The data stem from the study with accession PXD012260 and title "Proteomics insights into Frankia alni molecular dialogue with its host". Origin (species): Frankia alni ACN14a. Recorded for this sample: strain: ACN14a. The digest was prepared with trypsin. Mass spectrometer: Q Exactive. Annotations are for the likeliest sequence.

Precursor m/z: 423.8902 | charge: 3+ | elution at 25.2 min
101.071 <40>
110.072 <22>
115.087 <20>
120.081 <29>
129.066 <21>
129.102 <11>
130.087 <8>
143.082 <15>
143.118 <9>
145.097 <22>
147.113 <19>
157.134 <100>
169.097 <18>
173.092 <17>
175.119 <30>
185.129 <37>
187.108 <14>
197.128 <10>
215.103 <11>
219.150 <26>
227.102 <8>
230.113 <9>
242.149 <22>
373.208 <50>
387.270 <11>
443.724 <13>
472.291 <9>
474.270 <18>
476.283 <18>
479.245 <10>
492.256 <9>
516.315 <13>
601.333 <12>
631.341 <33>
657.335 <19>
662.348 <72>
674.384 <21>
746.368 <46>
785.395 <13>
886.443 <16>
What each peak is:
| m/z | ion |
|---|---|
| 101.07 | a2 |
| 110.07 | H immonium |
| 120.08 | F immonium |
| 129.07 | b2 |
| 129.10 | y1-H2O |
| 130.09 | y1-NH3 |
| 147.11 | y1 |
| 187.11 | y3++ |
| 242.15 | b3 |
| 373.21 | y3 |
| 443.72 | y7++ |
| 479.25 | y8++ |
| 492.26 | y4-H2O |
| 657.34 | y5 |
| 785.40 | y6 |
| 886.44 | y7 |
Suggested sequence: GALAATQFHPEK
Reliability: 99%
Modifications: none; Formula: C57H88N16O17; Calculated mass: 1268.6513 Da; Mass error: -2.0 ppm; Residues the ladder does not order: G1-A2, F8-H9, P10-E11
Probably mixed in: VDDEVLR, 2+, precursor 423.22. Ions: y1 175.12, b2 215.10, y3 387.27, y4 516.32, y5 631.34, y6 746.37